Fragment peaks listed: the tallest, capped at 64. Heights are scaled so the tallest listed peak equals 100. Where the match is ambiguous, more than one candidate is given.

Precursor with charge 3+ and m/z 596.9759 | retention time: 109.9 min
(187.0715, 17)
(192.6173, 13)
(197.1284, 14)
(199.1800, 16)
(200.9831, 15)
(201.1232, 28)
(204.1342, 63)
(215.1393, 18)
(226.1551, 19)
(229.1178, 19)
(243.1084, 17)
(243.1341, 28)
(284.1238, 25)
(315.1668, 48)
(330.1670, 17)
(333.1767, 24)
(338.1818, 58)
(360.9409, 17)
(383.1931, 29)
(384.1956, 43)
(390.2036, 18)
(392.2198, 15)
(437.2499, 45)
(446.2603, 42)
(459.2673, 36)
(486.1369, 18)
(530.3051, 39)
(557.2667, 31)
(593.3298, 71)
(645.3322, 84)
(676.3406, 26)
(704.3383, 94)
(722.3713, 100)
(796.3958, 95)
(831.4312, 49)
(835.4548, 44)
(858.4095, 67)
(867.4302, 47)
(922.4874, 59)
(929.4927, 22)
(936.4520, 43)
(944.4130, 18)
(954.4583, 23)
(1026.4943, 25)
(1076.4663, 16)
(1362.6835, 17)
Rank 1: VTHVSTGGGASLEFLEGK
Confidence: high
Theoretical neutral mass: 1787.9054 Da | Bonds covered: 11 of 17 | From protein: Phosphoglycerate kinase (pgk, Q8KAE1) | Protein's organism: Chlorobaculum tepidum | Residues whose order the peaks leave open: V1-T2, S5-G9, G17-K18
Peaks accounted for:
187.0715,int(EG)
201.1232,b2
204.1342,y2
215.1393,int(LE-CO)
243.1084,int(GGGA)
243.1341,int(LE)
315.1668,y3-H2O
330.1670,int(SLE)
333.1767,y3
338.1818,b3
390.2036,int(LEF)
437.2499,b4
446.2603,y4
593.3298,y5
722.3713,y6
796.3958,b9
835.4548,y7
867.4302,b10
922.4874,y8
936.4520,b11-H2O
954.4583,b11

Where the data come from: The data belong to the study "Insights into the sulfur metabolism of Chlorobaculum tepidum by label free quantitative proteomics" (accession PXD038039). Biological source: Chlorobaculum tepidum TLS. The sample: material: whole cell lysate; time: 40 hours post incubation. The proteins underwent trypsin digestion. Fragmentation technique: HCD.